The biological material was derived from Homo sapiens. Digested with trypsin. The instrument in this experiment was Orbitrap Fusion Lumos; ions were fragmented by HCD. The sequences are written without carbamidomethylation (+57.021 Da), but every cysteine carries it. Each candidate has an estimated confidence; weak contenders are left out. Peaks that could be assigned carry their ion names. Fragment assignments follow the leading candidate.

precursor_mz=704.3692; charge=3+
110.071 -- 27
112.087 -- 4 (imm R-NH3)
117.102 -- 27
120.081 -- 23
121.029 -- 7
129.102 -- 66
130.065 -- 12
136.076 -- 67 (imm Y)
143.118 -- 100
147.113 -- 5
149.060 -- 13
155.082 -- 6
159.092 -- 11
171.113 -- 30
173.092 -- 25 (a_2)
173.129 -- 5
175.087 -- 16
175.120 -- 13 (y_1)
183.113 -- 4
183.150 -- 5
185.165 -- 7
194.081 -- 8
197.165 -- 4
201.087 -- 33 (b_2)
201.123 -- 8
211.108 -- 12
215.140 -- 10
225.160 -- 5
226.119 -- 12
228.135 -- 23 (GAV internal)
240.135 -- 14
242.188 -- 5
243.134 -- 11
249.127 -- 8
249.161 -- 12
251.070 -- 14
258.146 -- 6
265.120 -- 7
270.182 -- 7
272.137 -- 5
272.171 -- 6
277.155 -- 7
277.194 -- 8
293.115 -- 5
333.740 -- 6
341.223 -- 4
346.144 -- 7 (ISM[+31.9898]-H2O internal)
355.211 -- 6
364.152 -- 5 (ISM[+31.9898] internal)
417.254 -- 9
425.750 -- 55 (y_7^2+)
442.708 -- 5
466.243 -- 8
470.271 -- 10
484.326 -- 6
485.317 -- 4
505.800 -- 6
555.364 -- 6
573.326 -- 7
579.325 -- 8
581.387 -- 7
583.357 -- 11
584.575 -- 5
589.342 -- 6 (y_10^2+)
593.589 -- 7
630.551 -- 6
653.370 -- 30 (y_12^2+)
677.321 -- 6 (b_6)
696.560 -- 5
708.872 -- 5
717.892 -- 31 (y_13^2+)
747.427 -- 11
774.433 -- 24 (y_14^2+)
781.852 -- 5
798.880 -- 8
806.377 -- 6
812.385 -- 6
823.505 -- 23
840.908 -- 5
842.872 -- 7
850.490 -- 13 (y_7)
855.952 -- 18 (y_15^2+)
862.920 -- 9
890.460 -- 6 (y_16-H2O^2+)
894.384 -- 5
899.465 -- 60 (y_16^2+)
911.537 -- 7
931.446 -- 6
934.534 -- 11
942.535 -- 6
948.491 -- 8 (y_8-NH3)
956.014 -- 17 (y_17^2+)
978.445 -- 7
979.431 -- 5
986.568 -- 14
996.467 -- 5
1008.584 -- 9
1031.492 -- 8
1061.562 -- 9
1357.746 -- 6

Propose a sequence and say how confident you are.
{"AEISM[+31.9898]LEGAVLDIRYGVSR": "probable, 90%"}

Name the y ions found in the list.
y1, y7, y10, y12, y13, y14, y15, y16 and y17.

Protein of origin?
Glutathione S-transferase class-mu 26 kDa isozyme (P08515, Schistosoma japonicum), residues 90 to 108.

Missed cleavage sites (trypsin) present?
Uncut after R14; total 1.

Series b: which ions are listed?
b2 and b6.